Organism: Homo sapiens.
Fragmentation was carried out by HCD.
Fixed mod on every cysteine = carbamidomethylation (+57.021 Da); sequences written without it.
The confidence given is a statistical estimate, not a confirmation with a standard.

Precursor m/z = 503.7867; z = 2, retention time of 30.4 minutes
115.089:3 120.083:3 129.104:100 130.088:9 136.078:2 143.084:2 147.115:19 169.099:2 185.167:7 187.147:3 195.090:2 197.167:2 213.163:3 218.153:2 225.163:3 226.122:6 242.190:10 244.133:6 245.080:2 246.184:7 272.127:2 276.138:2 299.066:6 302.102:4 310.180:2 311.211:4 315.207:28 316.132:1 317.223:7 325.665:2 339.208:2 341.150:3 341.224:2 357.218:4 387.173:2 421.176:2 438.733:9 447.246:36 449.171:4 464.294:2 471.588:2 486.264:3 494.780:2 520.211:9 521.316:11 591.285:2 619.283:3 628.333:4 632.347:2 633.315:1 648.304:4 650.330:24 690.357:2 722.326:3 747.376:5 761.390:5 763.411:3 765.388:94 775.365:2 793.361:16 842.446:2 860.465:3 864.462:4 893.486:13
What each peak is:
147.115: y1 +K
246.184: y2 +V
317.223: y3 +A
464.294: y4 +F
521.316: y5 +G
765.388: y7 +DE
893.486: y8 +K
447.246: y8^2+
242.190: b2 +LK
357.218: b3 +D
486.264: b4 +E
690.357: b6 +GF
761.390: b7 +A
860.465: b8 +V
129.104: y1-H2O
130.088: y1-NH3
632.347: y6-H2O
747.376: y7-H2O
438.733: y8-NH3^2+
225.163: b2-NH3
339.208: b3-H2O
842.446: b8-H2O
494.780: parent-H2O^2+
244.133: int(KD)
245.080: int(DE)
276.138: int(GFA)
302.102: int(DEG)
449.171: int(DEGF)
120.083: immonium F
Best hit: LKDEGFAVK, 99%
Modifications: none
Elemental formula: C46H75N11O14
Calculated mass: 1005.5495 Da
Error: +9.3 ppm
Intensity explained: 69%
Bonds covered: 8 of 8
Protein: Glucose-fructose oxidoreductase domain-containing protein 1 (GFOD1, Q9NXC2)
Position in protein: 21-29
Protein's organism: Homo sapiens
Neutral mass: 1005.559 Da